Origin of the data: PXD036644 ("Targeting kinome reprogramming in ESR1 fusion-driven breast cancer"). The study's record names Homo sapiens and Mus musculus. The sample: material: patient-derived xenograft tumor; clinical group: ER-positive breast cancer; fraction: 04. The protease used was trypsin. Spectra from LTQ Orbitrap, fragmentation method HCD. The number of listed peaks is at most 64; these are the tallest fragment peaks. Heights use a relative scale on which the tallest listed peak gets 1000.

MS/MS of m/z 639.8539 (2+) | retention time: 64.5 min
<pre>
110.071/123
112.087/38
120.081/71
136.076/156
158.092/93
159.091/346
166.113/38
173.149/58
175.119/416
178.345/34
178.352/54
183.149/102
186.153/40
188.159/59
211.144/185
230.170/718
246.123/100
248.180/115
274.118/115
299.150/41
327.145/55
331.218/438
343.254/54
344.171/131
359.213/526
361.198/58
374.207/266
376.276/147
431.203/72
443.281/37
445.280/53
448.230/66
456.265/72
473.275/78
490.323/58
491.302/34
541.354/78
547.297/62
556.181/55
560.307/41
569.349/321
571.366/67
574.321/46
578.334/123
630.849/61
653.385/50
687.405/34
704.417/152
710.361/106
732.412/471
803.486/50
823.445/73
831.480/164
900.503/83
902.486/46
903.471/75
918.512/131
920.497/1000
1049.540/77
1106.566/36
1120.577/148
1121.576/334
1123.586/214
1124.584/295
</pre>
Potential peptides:
1) [TMT6plex]-EPLYVSWR, probability 99%
Modified residues: a TMT 6/10/11-plex tag on the N-terminus
Formula: C58[13C]4H92N13[15N]O15
Calculated mass: 1277.6971 Da
Intensity explained: 73%
Backbone bonds with an ion: 7 of 7
Order not shown by the fragments: none
Ions assigned: 112.087 immonium R-NH3, 136.076 immonium Y, 158.092 y1-NH3, 159.091 immonium W, 175.119 y1, 183.149 internal PL-CO, 211.144 internal PL, 230.170 tag ion, 246.123 internal SW-CO, 274.118 internal SW, 331.218 a1, 344.171 y2-NH3, 359.213 b1, 361.198 y2, 374.207 internal PLY, 431.203 y3-NH3, 448.230 y3, 456.265 b2, 473.275 internal PLYV, 541.354 a3, 547.297 y4, 560.307 internal PLYVS, 569.349 b3, 630.849 prec-H2O^2, 704.417 a4, 710.361 y5, 732.412 b4, 803.486 a5, 823.445 y6, 831.480 b5, 900.503 b6-H2O, 902.486 y7-H2O, 903.471 y7-NH3, 918.512 b6, 920.497 y7